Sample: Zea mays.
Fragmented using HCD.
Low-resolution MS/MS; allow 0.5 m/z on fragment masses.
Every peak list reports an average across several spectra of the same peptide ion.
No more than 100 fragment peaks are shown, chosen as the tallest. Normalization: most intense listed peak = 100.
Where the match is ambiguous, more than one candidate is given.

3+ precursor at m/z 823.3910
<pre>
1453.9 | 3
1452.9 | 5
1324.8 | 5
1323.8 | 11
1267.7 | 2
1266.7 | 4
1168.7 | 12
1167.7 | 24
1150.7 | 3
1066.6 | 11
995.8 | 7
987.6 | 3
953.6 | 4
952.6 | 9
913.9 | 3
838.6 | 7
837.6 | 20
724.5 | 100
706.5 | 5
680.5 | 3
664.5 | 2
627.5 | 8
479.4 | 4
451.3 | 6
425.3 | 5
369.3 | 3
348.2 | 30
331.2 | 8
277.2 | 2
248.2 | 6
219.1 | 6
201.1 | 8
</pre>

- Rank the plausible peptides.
  #1 MSFIYNMEEGVTNDIPTTLHR [very high]

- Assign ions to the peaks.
  b2-H2O (201.1), b2 (219.1), b3-H2O (348.2), y3 (425.3), a4 (451.3), b4 (479.4), y5 (627.5), y6-H2O (706.5), y6 (724.5), y7 (837.6), y7 iso1 (838.6), y16++ (913.9), y8 (952.6), y8 iso1 (953.6), y17++ (995.8), y9 (1066.6), y10-NH3 (1150.7), y10 (1167.7), y10 iso1 (1168.7), y11 (1266.7), y11 iso1 (1267.7), y12 (1323.8), y12 iso1 (1324.8), y13 (1452.9), y13 iso1 (1453.9)

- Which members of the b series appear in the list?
  b2 and b4.

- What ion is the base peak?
  m/z 724.5 is due to y6, that is, the last 6 residues (PTTLHR), charge 1+.

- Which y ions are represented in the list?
  y3, y5, y6, y7, y8, y9, y10, y11, y12, y13, y16 and y17.

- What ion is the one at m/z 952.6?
  The peak at m/z 952.6 is assigned to y8, which represents the last 8 residues (DIPTTLHR), charge 1+.